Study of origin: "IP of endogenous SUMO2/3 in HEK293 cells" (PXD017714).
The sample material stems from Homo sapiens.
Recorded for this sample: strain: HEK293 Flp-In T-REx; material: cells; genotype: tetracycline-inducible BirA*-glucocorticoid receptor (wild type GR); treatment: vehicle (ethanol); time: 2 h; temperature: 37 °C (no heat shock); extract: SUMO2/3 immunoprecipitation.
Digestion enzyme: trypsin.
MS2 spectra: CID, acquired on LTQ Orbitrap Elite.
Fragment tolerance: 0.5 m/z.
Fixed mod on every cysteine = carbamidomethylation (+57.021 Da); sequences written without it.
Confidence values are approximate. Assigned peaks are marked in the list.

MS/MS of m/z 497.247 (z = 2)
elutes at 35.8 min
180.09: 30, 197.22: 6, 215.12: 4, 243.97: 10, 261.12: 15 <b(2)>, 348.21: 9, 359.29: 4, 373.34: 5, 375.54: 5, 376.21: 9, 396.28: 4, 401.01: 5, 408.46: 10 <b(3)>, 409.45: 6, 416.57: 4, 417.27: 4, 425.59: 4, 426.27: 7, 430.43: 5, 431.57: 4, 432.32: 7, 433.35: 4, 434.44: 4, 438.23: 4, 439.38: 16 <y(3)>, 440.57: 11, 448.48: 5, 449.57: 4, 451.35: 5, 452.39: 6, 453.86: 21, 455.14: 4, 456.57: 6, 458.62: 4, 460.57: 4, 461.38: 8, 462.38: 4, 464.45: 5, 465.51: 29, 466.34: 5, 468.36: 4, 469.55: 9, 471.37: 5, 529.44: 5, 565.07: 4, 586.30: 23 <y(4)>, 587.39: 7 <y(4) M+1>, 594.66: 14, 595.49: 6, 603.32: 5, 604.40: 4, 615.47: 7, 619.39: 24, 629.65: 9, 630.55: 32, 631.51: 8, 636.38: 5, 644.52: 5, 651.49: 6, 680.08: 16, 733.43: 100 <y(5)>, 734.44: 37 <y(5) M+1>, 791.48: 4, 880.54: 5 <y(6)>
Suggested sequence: LM[Oxidation]FFYTR
Match confidence: 95%
Mods: oxidation on M2
Elemental formula: C48H68N10O11S
Monoisotopic mass: 992.4790 Da
Share of listed intensity explained: 33%
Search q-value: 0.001
Protein match: Prospero homeobox protein 1 (PROX1, Q92786)